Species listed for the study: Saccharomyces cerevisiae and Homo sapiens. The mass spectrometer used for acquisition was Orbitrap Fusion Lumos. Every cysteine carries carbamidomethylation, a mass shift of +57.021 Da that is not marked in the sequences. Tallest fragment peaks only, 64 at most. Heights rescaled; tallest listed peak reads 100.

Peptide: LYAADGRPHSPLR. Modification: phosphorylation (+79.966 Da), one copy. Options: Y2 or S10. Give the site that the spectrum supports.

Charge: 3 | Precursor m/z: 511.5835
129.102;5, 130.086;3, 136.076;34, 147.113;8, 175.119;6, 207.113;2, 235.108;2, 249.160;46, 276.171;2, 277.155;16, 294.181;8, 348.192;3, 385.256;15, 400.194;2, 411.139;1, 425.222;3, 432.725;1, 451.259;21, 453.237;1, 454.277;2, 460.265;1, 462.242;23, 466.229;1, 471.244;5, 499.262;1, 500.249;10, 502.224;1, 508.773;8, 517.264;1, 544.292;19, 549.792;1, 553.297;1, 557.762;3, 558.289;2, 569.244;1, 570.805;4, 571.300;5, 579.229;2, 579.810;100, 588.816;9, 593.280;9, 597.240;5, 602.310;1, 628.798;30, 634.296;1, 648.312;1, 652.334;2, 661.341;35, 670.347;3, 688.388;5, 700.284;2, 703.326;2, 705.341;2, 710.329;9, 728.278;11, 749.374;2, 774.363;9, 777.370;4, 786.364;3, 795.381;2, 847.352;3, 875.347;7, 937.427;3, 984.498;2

For b2 at 277.155, y8(2+) at 500.249 and y11(2+) at 628.798, S10 gives a match and placement on Y2 gives none. So it is S10: LYAADGRPHS[+79.9663]PLR.

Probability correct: 99%
Peak annotations: 579.810 (y11-H3PO4(2+)), 249.160 (a2), 661.341 (y12-H3PO4(2+)), 136.076 (immonium Y), 628.798 (y11(2+)), 451.259 (y8-H3PO4(2+)), 544.292 (y10-H3PO4(2+)), 277.155 (b2), 385.256 (y3), 500.249 (y8(2+)), 710.329 (y12(2+)), 593.280 (y10(2+)), 508.773 (y9-H3PO4(2+)), 175.119 (y1), 688.388 (y6-H3PO4), 557.762 (y9(2+)), 348.192 (b3), 786.364 (y6), 207.113 (internal-YA-CO), 454.277 (y4-H3PO4), 400.194 (internal-ADGR), 235.108 (internal-YA)